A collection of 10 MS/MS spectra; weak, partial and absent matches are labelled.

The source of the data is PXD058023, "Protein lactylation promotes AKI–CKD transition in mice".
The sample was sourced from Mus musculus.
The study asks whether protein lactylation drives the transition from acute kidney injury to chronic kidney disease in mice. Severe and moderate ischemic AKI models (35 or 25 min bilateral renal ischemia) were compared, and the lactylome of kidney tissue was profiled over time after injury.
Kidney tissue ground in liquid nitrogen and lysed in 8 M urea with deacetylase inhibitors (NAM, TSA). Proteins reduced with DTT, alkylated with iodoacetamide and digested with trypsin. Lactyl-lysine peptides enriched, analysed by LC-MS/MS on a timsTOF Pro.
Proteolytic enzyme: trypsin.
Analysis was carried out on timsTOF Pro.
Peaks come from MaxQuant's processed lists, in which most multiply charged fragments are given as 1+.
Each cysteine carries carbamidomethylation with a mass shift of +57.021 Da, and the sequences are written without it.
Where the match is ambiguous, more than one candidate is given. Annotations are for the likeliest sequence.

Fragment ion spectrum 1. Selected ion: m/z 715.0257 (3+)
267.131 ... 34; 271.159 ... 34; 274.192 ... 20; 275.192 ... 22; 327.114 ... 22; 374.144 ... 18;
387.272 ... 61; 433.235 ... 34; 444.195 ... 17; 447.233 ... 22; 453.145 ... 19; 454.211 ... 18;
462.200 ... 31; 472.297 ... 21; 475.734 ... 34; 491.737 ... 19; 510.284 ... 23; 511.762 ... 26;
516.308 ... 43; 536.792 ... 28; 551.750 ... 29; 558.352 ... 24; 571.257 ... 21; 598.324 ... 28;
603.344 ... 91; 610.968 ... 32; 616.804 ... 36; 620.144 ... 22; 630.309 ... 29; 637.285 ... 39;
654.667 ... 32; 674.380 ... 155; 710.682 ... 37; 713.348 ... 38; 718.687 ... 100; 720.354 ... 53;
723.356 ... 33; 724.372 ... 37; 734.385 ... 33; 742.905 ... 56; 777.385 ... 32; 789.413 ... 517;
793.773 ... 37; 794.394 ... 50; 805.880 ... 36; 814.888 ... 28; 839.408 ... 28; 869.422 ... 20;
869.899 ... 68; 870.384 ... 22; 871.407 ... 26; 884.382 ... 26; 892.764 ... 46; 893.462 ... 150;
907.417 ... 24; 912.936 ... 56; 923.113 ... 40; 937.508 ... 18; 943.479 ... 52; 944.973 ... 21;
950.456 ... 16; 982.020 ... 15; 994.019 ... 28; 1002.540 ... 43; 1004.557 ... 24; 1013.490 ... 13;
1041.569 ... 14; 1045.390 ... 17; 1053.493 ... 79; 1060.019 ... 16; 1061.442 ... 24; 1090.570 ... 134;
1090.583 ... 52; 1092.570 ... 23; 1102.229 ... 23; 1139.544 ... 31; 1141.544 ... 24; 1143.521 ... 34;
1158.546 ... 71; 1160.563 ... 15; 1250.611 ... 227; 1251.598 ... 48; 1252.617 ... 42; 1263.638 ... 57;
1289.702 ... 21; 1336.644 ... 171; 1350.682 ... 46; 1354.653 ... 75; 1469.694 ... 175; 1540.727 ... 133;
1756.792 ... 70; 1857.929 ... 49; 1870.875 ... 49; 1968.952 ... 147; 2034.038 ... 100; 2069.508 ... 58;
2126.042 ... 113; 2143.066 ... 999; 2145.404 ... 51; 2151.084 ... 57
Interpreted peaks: 274.192 y2 +VR, 387.272 y3 +L, 516.308 y4 +E, 603.344 y5 +S, 674.380 y6 +A, 789.413 y7 +D, 1090.570 y9 +SK[hydroxyisobutyryl], 1250.611 y10 +C, 943.479 y17 2+, 723.356 b7, 794.394 b8 +A, 893.462 b9 +V, 447.233 b9 2+, 1053.493 b10 +C, 1354.653 b12 +SK[hydroxyisobutyryl], 1469.694 b13 +D, 1540.727 b14 +A, 1756.792 b16 +SE, 1968.952 b18 +LV, 536.792 y9-H2O 2+, 616.804 y10-H2O 2+, 1336.644 b12-H2O, 805.880 b15-NH3 2+, 869.899 b16-H2O 2+, 870.384 b16-NH3 2+, 2143.066 precursor, 462.200 internal CSK[hydroxyisobutyryl]
Peptide call: AWGAHVTAVCSK[hydroxyisobutyryl]DASELVR (highly likely)

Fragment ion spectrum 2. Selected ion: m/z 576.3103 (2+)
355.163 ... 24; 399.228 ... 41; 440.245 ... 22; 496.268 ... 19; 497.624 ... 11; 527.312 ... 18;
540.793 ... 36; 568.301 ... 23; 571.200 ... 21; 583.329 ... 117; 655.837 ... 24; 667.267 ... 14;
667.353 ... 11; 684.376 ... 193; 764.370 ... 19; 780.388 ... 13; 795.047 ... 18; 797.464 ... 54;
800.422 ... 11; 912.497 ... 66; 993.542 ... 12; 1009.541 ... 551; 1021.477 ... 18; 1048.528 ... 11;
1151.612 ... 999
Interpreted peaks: 583.329 y4, 684.376 y5 +T, 797.464 y6 +I, 399.228 y6 2+, 912.497 y7 +D, 1009.541 y8 +P, 540.793 y9 2+ +A, 355.163 b4, 667.353 y5-NH3, 496.268 y8-H2O 2+, 1151.612 precursor
Peptide call: AAPDITGHK[hydroxyisobutyryl]R (highly likely)

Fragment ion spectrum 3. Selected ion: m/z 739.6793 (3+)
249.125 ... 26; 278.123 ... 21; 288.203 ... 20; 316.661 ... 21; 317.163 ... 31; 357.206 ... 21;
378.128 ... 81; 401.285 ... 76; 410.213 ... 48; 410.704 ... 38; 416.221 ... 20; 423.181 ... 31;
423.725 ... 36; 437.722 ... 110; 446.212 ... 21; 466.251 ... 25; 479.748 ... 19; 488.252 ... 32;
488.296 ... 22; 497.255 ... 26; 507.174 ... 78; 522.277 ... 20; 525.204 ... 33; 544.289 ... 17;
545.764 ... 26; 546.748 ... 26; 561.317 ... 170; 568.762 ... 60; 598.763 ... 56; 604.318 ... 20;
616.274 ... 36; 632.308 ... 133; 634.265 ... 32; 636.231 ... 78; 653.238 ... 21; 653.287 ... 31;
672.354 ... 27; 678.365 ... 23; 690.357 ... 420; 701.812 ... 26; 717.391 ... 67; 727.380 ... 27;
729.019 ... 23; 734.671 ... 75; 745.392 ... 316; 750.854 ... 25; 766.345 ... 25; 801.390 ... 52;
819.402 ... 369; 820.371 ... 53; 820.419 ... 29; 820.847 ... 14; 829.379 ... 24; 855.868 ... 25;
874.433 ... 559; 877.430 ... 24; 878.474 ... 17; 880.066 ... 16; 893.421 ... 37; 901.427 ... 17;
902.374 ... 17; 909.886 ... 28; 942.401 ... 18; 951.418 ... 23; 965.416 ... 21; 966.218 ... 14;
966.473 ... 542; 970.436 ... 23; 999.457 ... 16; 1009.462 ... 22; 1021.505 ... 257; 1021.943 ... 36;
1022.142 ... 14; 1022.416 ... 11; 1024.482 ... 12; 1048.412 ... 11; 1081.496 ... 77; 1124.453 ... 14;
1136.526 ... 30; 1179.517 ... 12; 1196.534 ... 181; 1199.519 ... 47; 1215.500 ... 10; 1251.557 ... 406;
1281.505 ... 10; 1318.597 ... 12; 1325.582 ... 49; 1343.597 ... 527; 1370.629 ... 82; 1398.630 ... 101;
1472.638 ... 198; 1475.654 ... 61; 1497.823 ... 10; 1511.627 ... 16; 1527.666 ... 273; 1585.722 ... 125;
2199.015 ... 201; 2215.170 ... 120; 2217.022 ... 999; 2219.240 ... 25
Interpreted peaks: 288.203 y2 +LR, 401.285 y3 +L, 561.317 y4 +C, 690.357 y5 +E, 819.402 y6 +E, 966.473 y7 +F, 1081.496 y8 +D, 1196.534 y9 +D, 598.763 y9 2+, 1343.597 y10 +F, 1472.638 y11 +E, 1585.722 y12 +I, 632.308 b4, 316.661 b4 2+, 745.392 b5 +I, 874.433 b6 +E, 437.722 b6 2+, 1021.505 b7 +F, 1136.526 b8 +D, 568.762 b8 2+, 1251.557 b9 +D, 1398.630 b10 +F, 1527.666 b11 +E, 965.416 b14 2+ +ECL, 1021.943 b15 2+ +L, 544.289 y4-NH3, 672.354 y5-H2O, 801.390 y6-H2O, 1325.582 y10-H2O, 727.380 b5-H2O, 1370.629 a10, 2217.022 precursor, 378.128 internal FDD, 488.252 internal CK[hydroxyisobutyryl]I, 507.174 internal EFDD
Peptide call: KECK[hydroxyisobutyryl]IEFDDFEECLLR (highly likely); or K[hydroxyisobutyryl]ECKIEFDDFEECLLR (less likely)

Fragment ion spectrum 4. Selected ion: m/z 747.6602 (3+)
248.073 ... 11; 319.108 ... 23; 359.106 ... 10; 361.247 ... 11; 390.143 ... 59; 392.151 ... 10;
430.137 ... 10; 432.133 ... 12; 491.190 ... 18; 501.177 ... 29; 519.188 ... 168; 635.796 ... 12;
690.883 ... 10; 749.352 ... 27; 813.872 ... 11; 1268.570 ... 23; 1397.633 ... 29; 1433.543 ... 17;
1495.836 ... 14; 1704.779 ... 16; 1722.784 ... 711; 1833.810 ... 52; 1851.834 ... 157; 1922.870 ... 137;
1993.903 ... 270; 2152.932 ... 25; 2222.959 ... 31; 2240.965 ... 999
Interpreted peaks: 361.247 y2 +K[hydroxyisobutyryl]K, 1268.570 y11, 1397.633 y12 +E, 1722.784 y15 +PEV, 1851.834 y16 +E, 1922.870 y17 +A, 1993.903 y18 +A, 248.073 b2 +SC, 319.108 b3 +A, 390.143 b4 +A, 519.188 b5 +E, 1704.779 y15-H2O, 1833.810 y16-H2O, 501.177 b5-H2O, 491.190 a5, 2240.965 precursor
Peptide call: SCAAEPEVEPEAHEGDGDK[hydroxyisobutyryl]K (about even)

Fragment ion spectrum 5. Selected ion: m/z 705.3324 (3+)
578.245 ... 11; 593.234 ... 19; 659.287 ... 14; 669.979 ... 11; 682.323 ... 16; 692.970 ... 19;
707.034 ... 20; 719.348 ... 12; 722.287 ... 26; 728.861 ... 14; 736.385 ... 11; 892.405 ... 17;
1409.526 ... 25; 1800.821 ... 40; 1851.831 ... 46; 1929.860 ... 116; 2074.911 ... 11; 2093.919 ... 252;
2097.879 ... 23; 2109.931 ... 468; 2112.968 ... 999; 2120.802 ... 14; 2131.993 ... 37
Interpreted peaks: 1800.821 y14, 1929.860 y15 +E, 659.287 b6, 719.348 y11-H2O 2+, 892.405 y14-NH3 2+
Peptide call: ALEDETK[hydroxyisobutyryl]NHEAQIQDMR (less likely)

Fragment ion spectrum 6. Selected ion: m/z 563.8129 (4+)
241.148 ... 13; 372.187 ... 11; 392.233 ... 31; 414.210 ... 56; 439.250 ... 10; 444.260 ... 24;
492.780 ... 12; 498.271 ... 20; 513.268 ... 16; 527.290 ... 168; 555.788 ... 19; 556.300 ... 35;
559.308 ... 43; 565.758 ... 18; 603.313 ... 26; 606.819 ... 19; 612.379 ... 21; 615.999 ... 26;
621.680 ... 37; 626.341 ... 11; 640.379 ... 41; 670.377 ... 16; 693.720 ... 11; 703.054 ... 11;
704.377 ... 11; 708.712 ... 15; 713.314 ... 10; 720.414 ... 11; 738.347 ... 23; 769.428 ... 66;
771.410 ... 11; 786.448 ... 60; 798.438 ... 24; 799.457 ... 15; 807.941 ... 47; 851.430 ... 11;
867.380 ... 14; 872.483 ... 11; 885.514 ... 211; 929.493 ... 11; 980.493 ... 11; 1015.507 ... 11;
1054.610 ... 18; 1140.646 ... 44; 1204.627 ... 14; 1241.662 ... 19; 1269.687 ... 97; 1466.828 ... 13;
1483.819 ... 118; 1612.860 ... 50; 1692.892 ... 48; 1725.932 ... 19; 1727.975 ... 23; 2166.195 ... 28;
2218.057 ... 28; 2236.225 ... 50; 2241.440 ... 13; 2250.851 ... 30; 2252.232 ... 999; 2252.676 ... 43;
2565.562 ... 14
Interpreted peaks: 603.313 y5, 1140.646 y10, 1269.687 y11 +E, 1483.819 y12 +K[hydroxyisobutyryl], 1612.860 y13 +E, 1725.932 y14 +L, 414.210 b3 +RQE, 527.290 b4 +L, 640.379 b5 +L, 769.428 b6 +E, 626.341 y11-H2O 2+, 704.377 b11-NH3 2+, 612.379 a5, 559.308 precursor-H2O 4+, 2252.232 precursor
Peptide call: RQELLEK[hydroxyisobutyryl]ESPKPKPDPFK (about even)

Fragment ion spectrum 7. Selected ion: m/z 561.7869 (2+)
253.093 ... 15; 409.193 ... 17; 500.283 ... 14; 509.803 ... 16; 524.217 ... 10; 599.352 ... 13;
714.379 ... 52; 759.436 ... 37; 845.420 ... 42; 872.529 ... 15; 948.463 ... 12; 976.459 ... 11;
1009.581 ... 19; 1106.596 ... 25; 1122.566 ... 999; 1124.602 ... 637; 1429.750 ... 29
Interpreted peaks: 409.193 y3 +MMK, 524.217 y4 +D, 500.283 b3 +RK[hydroxyisobutyryl]E, 599.352 b4 +V, 714.379 b5 +D, 845.420 b6 +M, 976.459 b7 +M, 948.463 a7, 1122.566 precursor
Peptide call: RK[hydroxyisobutyryl]EVDMMK (about even)

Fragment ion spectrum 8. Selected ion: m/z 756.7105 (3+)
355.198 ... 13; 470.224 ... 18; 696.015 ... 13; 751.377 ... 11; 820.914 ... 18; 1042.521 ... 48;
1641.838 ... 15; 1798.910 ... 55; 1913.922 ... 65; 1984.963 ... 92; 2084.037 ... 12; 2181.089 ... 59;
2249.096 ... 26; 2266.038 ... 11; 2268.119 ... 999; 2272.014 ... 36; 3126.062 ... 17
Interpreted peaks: 820.914 y13 2+, 1798.910 y15 +SA, 1913.922 y16 +D, 2084.037 y18 +VA, 1042.521 y18 2+, 2181.089 y19 +P, 355.198 b4, 470.224 b5 +D, 1984.963 b18, 2268.119 precursor
Peptide call: SPVADSAGWVDVDK[hydroxyisobutyryl]ETLQHK (less likely)

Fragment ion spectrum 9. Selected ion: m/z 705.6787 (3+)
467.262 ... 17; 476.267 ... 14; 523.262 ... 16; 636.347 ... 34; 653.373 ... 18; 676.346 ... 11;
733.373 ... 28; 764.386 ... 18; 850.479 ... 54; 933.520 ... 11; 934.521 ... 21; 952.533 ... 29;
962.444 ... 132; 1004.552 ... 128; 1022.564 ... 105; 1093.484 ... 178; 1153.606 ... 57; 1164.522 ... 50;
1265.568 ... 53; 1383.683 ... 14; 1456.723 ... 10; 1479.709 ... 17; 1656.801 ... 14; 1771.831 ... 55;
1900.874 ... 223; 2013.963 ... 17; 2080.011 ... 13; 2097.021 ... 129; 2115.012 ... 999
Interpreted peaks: 733.373 y7, 962.444 y9 +DN, 1093.484 y10 +M, 1164.522 y11 +A, 1265.568 y12 +T, 1479.709 y13 +K[hydroxyisobutyryl], 523.262 b5, 636.347 b6 +L, 850.479 b7 +K[hydroxyisobutyryl], 476.267 b8 2+ +T, 1022.564 b9 +A, 1153.606 b10 +M, 933.520 b8-H2O, 467.262 b8-H2O 2+, 1004.552 b9-H2O
Peptide call: AHSNILK[hydroxyisobutyryl]TAMDNSEIAGEK (about even)

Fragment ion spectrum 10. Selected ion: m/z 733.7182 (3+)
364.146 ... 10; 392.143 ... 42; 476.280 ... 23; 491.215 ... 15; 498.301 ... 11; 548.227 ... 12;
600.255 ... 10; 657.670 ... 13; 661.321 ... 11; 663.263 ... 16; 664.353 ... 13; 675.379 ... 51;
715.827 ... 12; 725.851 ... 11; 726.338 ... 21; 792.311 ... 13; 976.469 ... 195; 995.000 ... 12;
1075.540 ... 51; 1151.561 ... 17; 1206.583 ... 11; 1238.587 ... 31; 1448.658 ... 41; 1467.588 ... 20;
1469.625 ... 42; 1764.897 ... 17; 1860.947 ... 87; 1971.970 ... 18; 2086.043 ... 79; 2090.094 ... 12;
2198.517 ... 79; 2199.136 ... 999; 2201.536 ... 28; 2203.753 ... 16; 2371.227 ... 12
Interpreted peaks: 498.301 y3 +K[hydroxyisobutyryl]HK, 1860.947 y15, 995.000 y16 2+ +Q, 2086.043 y17 +P, 1151.561 b10, 1238.587 b11 +S, 1971.970 y16-NH3, 2199.136 precursor
Peptide call: LPQPSDQHFTSVVHQK[hydroxyisobutyryl]HK (less likely)